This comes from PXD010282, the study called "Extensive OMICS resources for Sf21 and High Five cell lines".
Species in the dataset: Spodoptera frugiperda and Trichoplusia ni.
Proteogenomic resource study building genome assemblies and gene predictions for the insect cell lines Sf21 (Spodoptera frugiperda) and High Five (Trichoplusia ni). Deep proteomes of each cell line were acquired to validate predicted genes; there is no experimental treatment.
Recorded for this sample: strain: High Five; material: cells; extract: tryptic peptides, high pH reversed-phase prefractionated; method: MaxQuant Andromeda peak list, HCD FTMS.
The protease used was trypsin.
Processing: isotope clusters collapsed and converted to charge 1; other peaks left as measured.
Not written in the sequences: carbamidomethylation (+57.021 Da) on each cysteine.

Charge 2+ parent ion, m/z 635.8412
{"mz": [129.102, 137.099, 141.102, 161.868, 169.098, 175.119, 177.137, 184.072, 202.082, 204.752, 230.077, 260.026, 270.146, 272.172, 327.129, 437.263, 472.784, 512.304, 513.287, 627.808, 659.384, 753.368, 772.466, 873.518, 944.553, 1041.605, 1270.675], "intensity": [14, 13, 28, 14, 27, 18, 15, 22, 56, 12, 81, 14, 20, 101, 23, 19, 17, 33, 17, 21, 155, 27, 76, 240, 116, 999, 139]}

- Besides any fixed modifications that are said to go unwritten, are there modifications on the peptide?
  No reportable modification.

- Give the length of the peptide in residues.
  It contains 11 residues.

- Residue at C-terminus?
  K, that is, lysine.

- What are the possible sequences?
  NDPATINELRK [99%]

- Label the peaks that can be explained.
  1041.605	y9
873.518	y7
659.384	y5
1270.675	precursor
944.553	y8
230.077	b2
772.466	y6
202.082	a2
512.304	y9-H2O++
141.102	internal PA-CO
169.098	internal PA
327.129	b3
270.146	internal PAT
437.263	y7++
472.784	y8++
129.102	y1-H2O

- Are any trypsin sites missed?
  n = 1; after R10.